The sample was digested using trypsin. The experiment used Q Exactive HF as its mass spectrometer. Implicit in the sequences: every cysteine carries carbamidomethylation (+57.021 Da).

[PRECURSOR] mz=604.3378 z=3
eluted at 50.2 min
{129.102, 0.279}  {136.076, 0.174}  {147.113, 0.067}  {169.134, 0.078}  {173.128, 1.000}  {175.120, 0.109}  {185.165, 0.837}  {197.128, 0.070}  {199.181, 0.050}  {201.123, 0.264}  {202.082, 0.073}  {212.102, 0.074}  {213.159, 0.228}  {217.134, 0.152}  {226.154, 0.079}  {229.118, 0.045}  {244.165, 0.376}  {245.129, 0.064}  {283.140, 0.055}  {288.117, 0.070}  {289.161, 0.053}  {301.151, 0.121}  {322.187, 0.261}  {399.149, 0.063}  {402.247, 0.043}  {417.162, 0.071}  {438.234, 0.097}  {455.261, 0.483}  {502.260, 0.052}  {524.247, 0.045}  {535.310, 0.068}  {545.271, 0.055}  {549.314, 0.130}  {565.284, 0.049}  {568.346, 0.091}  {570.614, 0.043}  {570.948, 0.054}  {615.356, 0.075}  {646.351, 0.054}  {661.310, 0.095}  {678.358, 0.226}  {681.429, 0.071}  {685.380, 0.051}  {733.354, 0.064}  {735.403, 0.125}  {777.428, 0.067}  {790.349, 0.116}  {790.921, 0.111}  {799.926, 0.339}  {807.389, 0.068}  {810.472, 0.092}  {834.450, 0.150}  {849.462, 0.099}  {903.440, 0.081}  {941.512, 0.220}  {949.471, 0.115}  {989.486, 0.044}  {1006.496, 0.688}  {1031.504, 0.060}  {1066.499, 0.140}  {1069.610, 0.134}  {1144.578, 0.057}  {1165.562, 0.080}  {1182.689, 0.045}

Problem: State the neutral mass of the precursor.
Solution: 1809.992 Da, from (m/z − 1.00728) × 3.

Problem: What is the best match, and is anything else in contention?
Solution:
1) LVEAEALKM(ox)EIIPNPK (99%)

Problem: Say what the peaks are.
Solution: 185.165: a2, 455.261: y4, 244.165: y2, 799.926: y14++, 129.102: y1-H2O, 213.159: b2, 735.403: y13++, 790.921: y14-H2O++, 849.462: y15++, 438.234: y4-NH3, 810.472: y7, 568.346: y5, 226.154: y2-H2O, 681.429: y6, 147.113: y1

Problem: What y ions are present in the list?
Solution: y1, y2, y4, y5, y6, y7, y13, y14 and y15.

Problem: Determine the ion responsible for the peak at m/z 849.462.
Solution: m/z 849.462 is y15++: the last 15 residues (VEAEALKMEIIPNPK), charge 2+.